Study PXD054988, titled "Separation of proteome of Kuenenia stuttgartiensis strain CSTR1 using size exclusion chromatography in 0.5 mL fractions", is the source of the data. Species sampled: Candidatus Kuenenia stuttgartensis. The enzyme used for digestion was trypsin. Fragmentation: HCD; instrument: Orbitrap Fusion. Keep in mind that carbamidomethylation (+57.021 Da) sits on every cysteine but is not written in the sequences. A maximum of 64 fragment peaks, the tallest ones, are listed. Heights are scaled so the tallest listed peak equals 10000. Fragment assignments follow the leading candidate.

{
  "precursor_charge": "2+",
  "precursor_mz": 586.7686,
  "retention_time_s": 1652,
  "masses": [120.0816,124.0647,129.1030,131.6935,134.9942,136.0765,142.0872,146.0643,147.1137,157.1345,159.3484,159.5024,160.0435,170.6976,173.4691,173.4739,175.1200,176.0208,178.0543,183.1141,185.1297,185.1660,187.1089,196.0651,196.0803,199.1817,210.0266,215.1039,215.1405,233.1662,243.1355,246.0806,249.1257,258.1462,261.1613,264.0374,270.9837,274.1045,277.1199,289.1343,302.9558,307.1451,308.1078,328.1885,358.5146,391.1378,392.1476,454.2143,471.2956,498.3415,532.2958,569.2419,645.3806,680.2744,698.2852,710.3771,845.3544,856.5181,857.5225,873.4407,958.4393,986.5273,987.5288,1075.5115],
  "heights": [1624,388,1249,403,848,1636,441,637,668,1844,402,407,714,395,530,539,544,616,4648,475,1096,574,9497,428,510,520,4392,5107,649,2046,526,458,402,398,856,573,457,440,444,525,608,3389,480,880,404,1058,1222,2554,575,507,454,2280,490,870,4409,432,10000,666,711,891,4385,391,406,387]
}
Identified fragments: [(147.1137, "y(1)"), (307.1451, "y(2)"), (454.2143, "y(3)"), (569.2419, "y(4)"), (698.2852, "y(5)"), (845.3544, "y(6)"), (958.4393, "y(7)"), (215.1039, "b(2)"), (328.1885, "b(3)"), (129.1030, "y(1)-H2O"), (289.1343, "y(2)-H2O"), (680.2744, "y(5)-H2O"), (187.1089, "a(2)"), (233.1662, "internal IF-CO"), (249.1257, "internal FE-CO"), (261.1613, "internal IF"), (277.1199, "internal FE"), (308.1078, "internal FC"), (392.1476, "internal FED"), (120.0816, "imm F")]
Leading candidate: DVIFEDFCK
Estimated confidence: 0.99
Close rivals: none
Mods: only the fixed ones; Share of listed intensity explained: 61%; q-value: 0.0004; Source protein: Transcription termination/antitermination protein NusA (nusA, Q1Q1G4); Organism: Kuenenia stuttgartiensis; Precursor neutral mass: 1171.523 Da; Stretches of unproven order: D1-V2